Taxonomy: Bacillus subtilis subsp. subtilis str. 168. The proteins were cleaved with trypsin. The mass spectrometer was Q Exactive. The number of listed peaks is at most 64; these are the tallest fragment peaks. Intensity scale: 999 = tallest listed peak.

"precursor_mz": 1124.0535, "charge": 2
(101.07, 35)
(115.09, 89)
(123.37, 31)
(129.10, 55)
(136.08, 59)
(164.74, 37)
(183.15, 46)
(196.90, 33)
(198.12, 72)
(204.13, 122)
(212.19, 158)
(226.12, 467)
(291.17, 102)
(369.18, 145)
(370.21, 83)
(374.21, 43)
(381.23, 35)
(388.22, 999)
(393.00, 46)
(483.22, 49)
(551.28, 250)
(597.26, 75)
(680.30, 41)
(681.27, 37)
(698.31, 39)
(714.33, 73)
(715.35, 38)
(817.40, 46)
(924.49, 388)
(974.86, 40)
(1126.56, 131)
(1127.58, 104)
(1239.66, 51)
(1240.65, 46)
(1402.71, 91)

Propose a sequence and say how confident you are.
PQE[Methyl]NNTFYITTPIYYPSGK (strong)

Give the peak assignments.
y4 388.22
b2 226.12
y8 924.49
y5 551.28
b3 369.18
y2 204.13
y3 291.17
y12 1402.71
y4-H2O 370.21
b5 597.26
a2 198.12
Imm-Y 136.08
y1-H2O 129.10
y11 1239.66
b4 483.22
PIY internal 374.21
b6-H2O 680.30
b6 698.31
Imm-Q 101.07